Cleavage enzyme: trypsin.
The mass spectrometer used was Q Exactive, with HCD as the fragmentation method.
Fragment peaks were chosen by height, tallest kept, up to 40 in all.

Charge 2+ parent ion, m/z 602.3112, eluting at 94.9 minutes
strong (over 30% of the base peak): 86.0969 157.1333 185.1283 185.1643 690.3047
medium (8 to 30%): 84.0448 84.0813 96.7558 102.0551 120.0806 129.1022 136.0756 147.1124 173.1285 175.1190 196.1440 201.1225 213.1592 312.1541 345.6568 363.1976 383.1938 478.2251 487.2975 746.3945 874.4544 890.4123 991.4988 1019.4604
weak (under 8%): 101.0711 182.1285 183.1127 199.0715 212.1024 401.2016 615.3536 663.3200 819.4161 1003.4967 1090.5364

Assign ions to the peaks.
175.12 is y1 | 487.30 is y4 | 615.35 is y5 | 746.39 is y6 | 874.45 is y8 | 1003.50 is y9 | 1090.54 is y10 | 201.12 is b2 | 183.11 is b2-H2O | 312.15 is b3-H2O | 173.13 is a2 | 84.04 is imm. E-H2O | 86.10 is imm. L/I | 101.07 is imm. Q | 102.06 is imm. E

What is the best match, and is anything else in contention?
1) ISEGAMQAQIR | 99%
Further peaks fit a co-eluting peptide: AIESLPDDSTR, 2+, precursor 602.29. Ions: 185.13 is b2 | 363.20 is y3 | 401.20 is b4 | 478.23 is y4 | 690.30 is y6 | 1019.46 is y9